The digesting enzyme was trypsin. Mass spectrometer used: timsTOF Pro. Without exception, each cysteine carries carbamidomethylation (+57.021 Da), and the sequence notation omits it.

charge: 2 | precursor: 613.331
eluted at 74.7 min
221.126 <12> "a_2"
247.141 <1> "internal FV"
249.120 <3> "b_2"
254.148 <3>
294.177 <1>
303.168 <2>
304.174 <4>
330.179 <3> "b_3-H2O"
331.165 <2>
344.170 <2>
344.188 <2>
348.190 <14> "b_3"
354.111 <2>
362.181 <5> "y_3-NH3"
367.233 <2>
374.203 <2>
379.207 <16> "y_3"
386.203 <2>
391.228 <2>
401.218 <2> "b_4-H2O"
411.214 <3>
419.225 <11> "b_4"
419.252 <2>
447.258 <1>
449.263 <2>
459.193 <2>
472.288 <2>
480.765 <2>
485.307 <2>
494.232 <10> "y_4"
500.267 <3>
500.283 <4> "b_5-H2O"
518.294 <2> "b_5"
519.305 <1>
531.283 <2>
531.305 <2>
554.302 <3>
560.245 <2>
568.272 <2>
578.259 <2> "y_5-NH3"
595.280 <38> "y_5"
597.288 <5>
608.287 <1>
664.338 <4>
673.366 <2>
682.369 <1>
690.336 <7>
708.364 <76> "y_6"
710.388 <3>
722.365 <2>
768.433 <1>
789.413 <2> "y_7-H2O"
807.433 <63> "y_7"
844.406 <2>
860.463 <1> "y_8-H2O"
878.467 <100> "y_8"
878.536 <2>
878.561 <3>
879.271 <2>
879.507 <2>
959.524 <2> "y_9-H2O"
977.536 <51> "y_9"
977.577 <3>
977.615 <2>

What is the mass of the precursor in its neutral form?
That works out to 1224.647 Da: (m/z − 1.00728) × 2.

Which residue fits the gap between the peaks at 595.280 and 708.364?
The match is leucine or isoleucine (L/I): gap 113.084, residue mass 113.084.

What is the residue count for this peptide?
The peptide is 11 residues long.

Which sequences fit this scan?
TFVAVITDFGR, 99%

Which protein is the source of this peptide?
protein-glutamine gamma-glutamyltransferase (LOC113066051, A0A6P6MBV7, Carassius auratus), residues 160 to 170.

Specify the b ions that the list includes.
b2, b3, b4 and b5.

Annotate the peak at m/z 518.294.
The peak at m/z 518.294 is assigned to b_5, which represents the first 5 residues (TFVAV), charge 1+.

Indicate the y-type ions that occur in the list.
y3, y4, y5, y6, y7, y8 and y9.